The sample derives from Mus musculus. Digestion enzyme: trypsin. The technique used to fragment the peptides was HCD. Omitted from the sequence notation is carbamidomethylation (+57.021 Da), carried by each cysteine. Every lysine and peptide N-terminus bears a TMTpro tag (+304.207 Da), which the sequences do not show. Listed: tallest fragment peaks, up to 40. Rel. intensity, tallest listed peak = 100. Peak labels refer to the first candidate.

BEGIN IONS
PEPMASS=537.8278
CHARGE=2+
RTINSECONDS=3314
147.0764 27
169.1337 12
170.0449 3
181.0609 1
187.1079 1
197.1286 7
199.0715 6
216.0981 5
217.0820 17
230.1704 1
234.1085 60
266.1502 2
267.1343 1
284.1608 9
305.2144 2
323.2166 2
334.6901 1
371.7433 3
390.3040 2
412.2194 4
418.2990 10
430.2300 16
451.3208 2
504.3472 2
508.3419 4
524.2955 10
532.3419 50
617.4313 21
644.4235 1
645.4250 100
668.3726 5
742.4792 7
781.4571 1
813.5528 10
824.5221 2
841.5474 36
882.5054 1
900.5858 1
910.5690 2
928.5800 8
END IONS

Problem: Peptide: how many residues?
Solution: 7 residues long.

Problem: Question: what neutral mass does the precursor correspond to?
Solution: 1073.641 Da [(m/z − 1.00728) × 2].

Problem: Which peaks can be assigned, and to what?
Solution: y1 +Q at 147.0764, y2 +S at 234.1085, y4 +PV at 430.2300, b1 +L at 418.2990, b2 +N at 532.3419, b3 +I at 645.4250, b4 +P at 742.4792, b5 +V at 841.5474, b6 +S at 928.5800, y2-H2O at 216.0981, y2-NH3 at 217.0820, y4-H2O at 412.2194, b5-NH3 at 824.5221, b6-H2O at 910.5690, a1 at 390.3040, a2 at 504.3472, a3 at 617.4313, a5 at 813.5528, a6 at 900.5858, internal PV-CO at 169.1337, internal VS at 187.1079, internal PV at 197.1286, internal PVS-H2O at 266.1502, internal PVS at 284.1608, intact tag at 305.2144

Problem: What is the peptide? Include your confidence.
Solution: LNIPVSQ [near certain, 99%]

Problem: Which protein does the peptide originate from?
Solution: Sodium/potassium-transporting ATPase subunit alpha-2 (Atp1a2, Q6PIE5), residues 645 to 651; the same sequence is also encoded elsewhere (other genes: 1).

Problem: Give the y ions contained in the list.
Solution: y1, y2 and y4.

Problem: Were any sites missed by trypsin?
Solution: There are none.